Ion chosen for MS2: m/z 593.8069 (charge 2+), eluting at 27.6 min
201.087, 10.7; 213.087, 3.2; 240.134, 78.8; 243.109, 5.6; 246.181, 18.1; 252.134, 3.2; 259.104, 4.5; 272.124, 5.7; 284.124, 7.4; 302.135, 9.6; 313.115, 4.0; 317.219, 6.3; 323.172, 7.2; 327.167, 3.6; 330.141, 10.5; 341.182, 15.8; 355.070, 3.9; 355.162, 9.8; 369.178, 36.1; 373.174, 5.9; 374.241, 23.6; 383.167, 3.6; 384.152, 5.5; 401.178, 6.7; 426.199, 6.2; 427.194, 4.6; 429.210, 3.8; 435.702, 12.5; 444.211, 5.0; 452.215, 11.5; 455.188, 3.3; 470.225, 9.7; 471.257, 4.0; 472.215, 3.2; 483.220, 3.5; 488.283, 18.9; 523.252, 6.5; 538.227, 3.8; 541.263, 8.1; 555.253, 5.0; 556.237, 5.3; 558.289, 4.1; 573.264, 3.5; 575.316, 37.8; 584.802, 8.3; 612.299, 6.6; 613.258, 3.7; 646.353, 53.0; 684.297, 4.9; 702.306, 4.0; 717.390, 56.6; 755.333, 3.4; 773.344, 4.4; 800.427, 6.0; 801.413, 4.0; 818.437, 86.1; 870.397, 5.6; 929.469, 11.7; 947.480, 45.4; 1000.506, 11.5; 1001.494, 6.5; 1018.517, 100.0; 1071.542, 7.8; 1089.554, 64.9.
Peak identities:
* 201.087 = int(AE)
* 240.134 = b3
* 243.109 = int(NGA)
* 246.181 = y2
* 259.104 = int(SNG)
* 272.124 = int(AAE)
* 284.124 = int(AET-H2O)
* 302.135 = int(AET)
* 317.219 = y3
* 330.141 = int(ASNG)
* 341.182 = a4
* 369.178 = b4
* 373.174 = int(AAET)
* 374.241 = y4
* 452.215 = b5-H2O
* 470.225 = b5
* 471.257 = y5-NH3
* 488.283 = y5
* 523.252 = b6-H2O
* 541.263 = b6
* 558.289 = y6-NH3
* 575.316 = y6
* 584.802 = parent-H2O++
* 612.299 = b7
* 646.353 = y7
* 717.390 = y8
* 800.427 = y9-H2O
* 801.413 = y9-NH3
* 818.437 = y9
* 870.397 = b10
* 929.469 = y10-H2O
* 947.480 = y10
* 1000.506 = y11-H2O
* 1001.494 = y11-NH3
* 1018.517 = y11
* 1071.542 = y12-H2O
* 1089.554 = y12
Candidate sequences:
#1 PAAETAASNGAVK, 99%
Modified residues: none
Molecular formula: C49H83N15O19
Theoretical neutral mass: 1185.5990 Da
Error: +0.2 ppm
Bonds covered: 11 of 12
Protein: Phosphate-binding protein (CT0895, Q8KDZ9)
Taxon: Chlorobaculum tepidum
Observed mass: 1185.599 Da
Termini: one end was not made by the enzyme

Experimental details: Taxonomy: Chlorobaculum tepidum TLS. Recorded for this sample: material: extracellular sulfur globules; time: 40 hours post incubation. Proteins were digested with trypsin. These are HCD spectra.